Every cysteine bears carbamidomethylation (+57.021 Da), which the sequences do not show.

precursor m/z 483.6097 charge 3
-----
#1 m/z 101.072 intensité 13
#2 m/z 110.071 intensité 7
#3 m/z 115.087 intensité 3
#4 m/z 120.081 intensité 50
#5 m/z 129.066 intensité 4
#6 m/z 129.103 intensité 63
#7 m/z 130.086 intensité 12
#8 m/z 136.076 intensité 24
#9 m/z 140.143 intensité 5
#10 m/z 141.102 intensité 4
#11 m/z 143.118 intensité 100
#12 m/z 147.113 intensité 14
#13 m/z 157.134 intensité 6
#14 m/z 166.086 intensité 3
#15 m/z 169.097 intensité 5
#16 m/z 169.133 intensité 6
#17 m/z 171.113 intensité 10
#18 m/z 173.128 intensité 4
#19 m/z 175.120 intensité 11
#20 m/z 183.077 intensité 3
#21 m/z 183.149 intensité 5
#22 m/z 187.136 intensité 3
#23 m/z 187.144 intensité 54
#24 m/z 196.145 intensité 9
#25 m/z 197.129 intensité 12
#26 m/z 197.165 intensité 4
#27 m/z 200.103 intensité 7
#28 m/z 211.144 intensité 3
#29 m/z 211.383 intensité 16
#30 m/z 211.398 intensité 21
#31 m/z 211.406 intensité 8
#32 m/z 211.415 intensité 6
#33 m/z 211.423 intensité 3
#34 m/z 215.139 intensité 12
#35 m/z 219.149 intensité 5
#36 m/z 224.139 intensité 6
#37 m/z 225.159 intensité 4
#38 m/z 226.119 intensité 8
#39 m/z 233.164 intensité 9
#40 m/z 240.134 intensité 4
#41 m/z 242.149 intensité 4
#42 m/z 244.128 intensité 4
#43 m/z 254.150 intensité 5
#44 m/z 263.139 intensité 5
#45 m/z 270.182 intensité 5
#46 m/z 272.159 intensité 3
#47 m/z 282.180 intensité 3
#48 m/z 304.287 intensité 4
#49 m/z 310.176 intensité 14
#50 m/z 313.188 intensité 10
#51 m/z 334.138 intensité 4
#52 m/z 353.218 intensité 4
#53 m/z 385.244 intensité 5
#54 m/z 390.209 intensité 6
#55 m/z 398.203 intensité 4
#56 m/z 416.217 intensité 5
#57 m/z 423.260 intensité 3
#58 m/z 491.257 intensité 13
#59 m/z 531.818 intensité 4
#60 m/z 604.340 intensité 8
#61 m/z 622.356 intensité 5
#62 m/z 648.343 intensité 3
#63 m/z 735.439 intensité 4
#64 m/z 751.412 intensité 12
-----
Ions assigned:
- 147.113: y(1)
- 310.176: y(2)
- 423.260: y(3)
- 622.356: y(5)
- 735.439: y(6)
- 531.818: y(9)²⁺
- 171.113: b(2)
- 272.159: b(3)
- 129.103: y(1)-H2O
- 130.086: y(1)-NH3
- 254.150: b(3)-H2O
- 143.118: a(2)
- 313.188: internal AQL
- 416.217: internal TDKA
- 101.072: imm. Q
- 136.076: imm. Y
Top hit: GITDKAQLAQLYK, 99%
PTMs: none
Theoretical neutral mass: 1447.8035 Da
Error: +2.6 ppm
Matched intensity: 42%
Backbone bonds with an ion: 8 of 12
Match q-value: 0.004
Order taken from the database: G1-I2, K5-Q7, A9-Q10

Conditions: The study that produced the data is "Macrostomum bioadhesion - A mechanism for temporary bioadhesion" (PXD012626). Organism of origin: Macrostomum lignano. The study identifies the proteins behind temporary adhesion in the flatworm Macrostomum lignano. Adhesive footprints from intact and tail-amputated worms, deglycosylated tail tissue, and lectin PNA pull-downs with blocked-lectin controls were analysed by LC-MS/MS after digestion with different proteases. The sample: strain: DV1. Protein digestion was performed with trypsin. For these measurements the instrument was Q Exactive and fragmentation was done by HCD.